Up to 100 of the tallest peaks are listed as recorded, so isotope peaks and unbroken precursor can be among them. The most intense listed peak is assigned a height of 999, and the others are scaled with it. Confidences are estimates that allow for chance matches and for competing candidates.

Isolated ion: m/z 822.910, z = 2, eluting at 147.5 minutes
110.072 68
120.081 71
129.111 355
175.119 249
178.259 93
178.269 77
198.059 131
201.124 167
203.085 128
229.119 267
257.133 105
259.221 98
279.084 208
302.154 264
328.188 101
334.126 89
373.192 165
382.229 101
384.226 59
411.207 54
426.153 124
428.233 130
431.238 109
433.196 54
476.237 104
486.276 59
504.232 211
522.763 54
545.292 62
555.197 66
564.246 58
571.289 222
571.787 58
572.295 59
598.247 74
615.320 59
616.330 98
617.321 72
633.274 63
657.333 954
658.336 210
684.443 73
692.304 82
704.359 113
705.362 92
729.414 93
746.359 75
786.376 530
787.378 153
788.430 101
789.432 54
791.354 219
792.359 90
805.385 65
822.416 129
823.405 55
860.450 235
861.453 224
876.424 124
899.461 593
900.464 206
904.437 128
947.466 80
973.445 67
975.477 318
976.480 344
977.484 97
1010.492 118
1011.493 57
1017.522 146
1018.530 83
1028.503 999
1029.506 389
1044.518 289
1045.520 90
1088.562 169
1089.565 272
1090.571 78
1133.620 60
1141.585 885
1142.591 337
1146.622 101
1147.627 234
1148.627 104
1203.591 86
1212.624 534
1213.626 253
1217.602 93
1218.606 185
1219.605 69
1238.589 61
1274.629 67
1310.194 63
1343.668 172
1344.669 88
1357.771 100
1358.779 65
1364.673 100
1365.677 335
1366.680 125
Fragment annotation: 175.119: y(1) +R, 431.238: y(5), 657.333: y(7) +PE, 786.376: y(8) +E, 899.461: y(9) +L, 1028.503: y(10) +E, 1141.585: y(11) +I, 1212.624: y(12) +A, 1343.668: y(13) +M, 302.154: b(3) +GLM, 433.196: b(4) +M, 504.232: b(5) +A, 617.321: b(6) +I, 746.359: b(7) +E, 1010.492: y(10)-H2O, 476.237: a(5), 203.085: internal MA, 334.126: internal MMA, 658.336: y(7) isotope, 787.378: y(8) isotope, 900.464: y(9) isotope, 1011.493: y(10)-H2O isotope, 1029.506: y(10) isotope, 1142.591: y(11) isotope, 1213.626: y(12) isotope, 1344.669: y(13) isotope
Top hit: GLMMAIELEPEAGGAR, high, 99%
Formula: C69H117N19O23S2; Calculated mass: 1643.8011 Da; Matched intensity: 46%; Bond coverage: 9 of 15; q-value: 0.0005; Taxon: Rhizobium etli; Precursor neutral mass: 1643.805 Da; Order taken from the database: G1-M3, P10-E11, A12-A15

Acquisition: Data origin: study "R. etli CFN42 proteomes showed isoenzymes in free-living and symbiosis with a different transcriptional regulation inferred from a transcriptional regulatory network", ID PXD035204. In terms of species, the sample is from Rhizobium etli CFN 42. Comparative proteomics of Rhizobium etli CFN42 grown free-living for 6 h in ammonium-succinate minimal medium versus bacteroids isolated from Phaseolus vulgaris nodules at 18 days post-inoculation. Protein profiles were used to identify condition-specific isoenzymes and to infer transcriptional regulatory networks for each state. Sample conditions: strain: CFN42; material: free-living cells; setting: free-living culture; time: 6 h growth; medium: minimal medium with ammonium chloride and succinate. Proteins were digested with trypsin. Data were collected with HCD fragmentation on LTQ.